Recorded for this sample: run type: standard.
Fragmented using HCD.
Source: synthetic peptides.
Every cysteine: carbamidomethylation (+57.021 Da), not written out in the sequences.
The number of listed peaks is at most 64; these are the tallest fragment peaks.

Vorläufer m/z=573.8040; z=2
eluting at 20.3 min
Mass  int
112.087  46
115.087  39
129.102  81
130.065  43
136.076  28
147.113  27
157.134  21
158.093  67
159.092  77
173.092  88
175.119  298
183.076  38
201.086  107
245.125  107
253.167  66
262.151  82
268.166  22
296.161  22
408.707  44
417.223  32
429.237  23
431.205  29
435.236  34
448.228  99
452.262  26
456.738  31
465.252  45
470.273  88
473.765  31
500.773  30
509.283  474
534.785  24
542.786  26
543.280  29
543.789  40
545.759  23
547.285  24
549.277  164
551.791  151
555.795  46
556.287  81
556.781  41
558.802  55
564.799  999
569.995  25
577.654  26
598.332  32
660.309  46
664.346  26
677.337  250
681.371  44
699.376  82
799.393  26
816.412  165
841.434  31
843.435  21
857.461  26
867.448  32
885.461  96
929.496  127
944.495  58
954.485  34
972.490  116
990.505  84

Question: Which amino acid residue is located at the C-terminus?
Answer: Arginine (R)

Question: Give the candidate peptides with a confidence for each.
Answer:
- EALRQTWSR: 99%

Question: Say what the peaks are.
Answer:
175.119 → y1
262.151 → y2
448.228 → y3
549.277 → y4
677.337 → y5
417.223 → y6^2+
473.765 → y7^2+
509.283 → y8^2+
201.086 → b2
470.273 → b4
598.332 → b5
699.376 → b6
885.461 → b7
972.490 → b8
158.093 → y1-NH3
245.125 → y2-NH3
431.205 → y3-NH3
660.309 → y5-NH3
816.412 → y6-NH3
408.707 → y6-NH3^2+
929.496 → y7-NH3
465.252 → y7-NH3^2+
500.773 → y8-NH3^2+
183.076 → b2-H2O
296.161 → b3-H2O
452.262 → b4-H2O
681.371 → b6-H2O
867.448 → b7-H2O
954.485 → b8-H2O
173.092 → a2
857.461 → a7
944.495 → a8
564.799 → precursor-H2O^2+
112.087 → imm(R-NH3)
159.092 → imm(W)

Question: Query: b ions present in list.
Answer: b2, b4, b5, b6, b7 and b8.

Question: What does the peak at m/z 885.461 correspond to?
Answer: m/z 885.461 is due to b7, that is, the first 7 residues (EALRQTW), charge 1+.